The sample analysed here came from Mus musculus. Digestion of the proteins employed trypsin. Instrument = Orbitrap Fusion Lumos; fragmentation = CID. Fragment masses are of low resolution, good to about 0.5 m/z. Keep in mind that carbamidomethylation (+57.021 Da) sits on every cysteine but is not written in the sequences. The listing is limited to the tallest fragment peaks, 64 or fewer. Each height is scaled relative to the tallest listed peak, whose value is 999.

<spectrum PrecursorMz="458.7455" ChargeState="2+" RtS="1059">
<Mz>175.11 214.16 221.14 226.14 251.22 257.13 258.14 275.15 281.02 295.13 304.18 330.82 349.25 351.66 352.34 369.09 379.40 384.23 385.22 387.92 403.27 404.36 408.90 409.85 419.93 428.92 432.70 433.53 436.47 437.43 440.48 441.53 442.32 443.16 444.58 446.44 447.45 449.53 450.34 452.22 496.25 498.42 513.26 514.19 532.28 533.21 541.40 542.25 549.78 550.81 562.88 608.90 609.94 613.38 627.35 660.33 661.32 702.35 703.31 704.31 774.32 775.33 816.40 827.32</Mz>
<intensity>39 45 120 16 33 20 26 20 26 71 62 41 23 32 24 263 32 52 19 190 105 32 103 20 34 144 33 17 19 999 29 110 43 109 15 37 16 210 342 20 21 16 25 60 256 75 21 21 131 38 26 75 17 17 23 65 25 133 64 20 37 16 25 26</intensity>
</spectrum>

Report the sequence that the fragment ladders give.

The 2+ precursor at m/z 458.7455 corresponds to a neutral mass of 915.476 Da.

y series, C-terminal end first, starting from the mass of water plus a proton (19.018):
y1 175.11: +156.09 = R
y2 304.18: +129.07 = E
y3 403.27: +99.09 = V
y4 532.28: +129.01 = E
y5 660.33: +128.05 = K/Q
Gap from the last y ion to MH+: 256.15 = tentatively K/Q + K/Q

b ions: N-terminus first, starting mass one proton (1.007):
b2 257.13: +256.12 = tentatively K/Q + K/Q
b? 613.38: +356.25 = a stretch that the mass alone does not identify
What is left from the last b ion to MH+ less water: 285.09 = a gap (could be E + R, or V + W, in either order)

Combined: [256.12 Da](K/Q)EVER. These steps give only the mass of each gap.

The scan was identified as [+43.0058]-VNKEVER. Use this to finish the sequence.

The gap of 256.12 is [+43.0058]-VN, calculated 256.117.
Total: 915.477 Da calculated, 915.476 Da from the precursor.

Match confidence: 0.90
Explained peaks:
532.28 y4
449.53 precursor-H2O++
387.92 y6++
403.27 y3
533.21 y4 isotope
660.33 y5
304.18 y2
175.11 y1
404.36 y3 isotope
661.32 y5 isotope
496.25 b4-H2O
257.13 b2
613.38 b5